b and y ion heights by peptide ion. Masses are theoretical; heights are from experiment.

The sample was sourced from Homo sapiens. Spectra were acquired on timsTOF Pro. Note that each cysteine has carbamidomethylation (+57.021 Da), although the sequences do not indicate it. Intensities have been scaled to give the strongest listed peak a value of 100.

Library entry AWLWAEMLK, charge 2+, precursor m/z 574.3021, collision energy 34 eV
258.124 23 b2
371.208 50 b3
391.237 57 y3
520.280 37 y4
591.317 100 y5
628.324 53 b5
777.396 93 y6
890.480 24 y7
1001.491 36 b8
1076.560 24 y8

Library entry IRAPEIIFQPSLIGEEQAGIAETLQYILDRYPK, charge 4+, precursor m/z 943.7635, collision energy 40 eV
534.814 56 b9^2+
563.330 46 y4
567.325 76 b5
583.340 51 b10^2+
678.357 36 y5
680.409 70 b6
683.398 84 b12^2+
791.441 23 y6
793.493 47 b7
805.433 25 y13^2+
890.486 56 y15^2+
926.004 40 y16^2+
940.561 100 b8
990.033 43 y17^2+
1054.555 53 y18^2+
1068.620 37 b9
1147.587 50 y20^2+
1195.647 32 y9
1204.129 65 y21^2+
1260.671 37 y22^2+
1304.187 44 y23^2+
1308.731 6 y10
1352.713 34 y24^2+
1353.229 47 b25^2+
1535.894 41 b14
1609.858 34 y13

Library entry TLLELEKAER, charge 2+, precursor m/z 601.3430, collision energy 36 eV
503.294 94 y4
632.336 62 y5
745.420 100 y6
874.463 86 y7
987.547 72 y8